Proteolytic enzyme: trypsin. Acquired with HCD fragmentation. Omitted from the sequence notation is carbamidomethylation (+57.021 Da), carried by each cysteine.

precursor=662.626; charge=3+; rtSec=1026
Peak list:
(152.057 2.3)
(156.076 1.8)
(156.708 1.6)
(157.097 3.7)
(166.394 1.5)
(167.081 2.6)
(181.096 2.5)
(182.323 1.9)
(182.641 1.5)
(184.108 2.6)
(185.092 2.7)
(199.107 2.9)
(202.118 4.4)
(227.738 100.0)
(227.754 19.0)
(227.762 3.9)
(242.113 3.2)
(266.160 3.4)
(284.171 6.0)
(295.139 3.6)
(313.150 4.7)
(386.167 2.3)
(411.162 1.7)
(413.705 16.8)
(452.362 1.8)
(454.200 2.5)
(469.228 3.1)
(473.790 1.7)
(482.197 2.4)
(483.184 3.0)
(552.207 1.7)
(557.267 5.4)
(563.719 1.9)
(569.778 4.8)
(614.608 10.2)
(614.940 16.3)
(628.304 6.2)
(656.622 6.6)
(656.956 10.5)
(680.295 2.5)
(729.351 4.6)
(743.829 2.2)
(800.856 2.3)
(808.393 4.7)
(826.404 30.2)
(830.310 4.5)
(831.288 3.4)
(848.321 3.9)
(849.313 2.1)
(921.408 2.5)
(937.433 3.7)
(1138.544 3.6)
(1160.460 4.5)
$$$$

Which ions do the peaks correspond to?
  284.171 y2
  557.267 y5
  628.304 y6
  729.351 y7
  826.404 y8
  413.705 y8^2
  1138.544 y11
  569.778 y11^2
  743.829 y14^2
  800.856 y15^2
  921.408 y18^2
  614.608 y18^3
  242.113 b3
  386.167 b5
  848.321 b9
  1160.460 b12
  266.160 y2-H2O
  808.393 y8-H2O
  937.433 y9-NH3
  482.197 b6-H2O
  483.184 b6-NH3
  830.310 b9-H2O
  831.288 b9-NH3
  656.622 precursor-H2O^3
  157.097 internal PS-CO
  167.081 internal PS-H2O
  181.096 internal TP-H2O
  185.092 internal PS
  199.107 internal TP
  295.139 internal PSQ-H2O
  313.150 internal PSQ
  411.162 internal SGEH
  614.940 y18^3 isotope
  656.956 precursor-H2O^3 isotope

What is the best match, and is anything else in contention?
SGPSGNSCTPSQPTASGEHK, probability 99%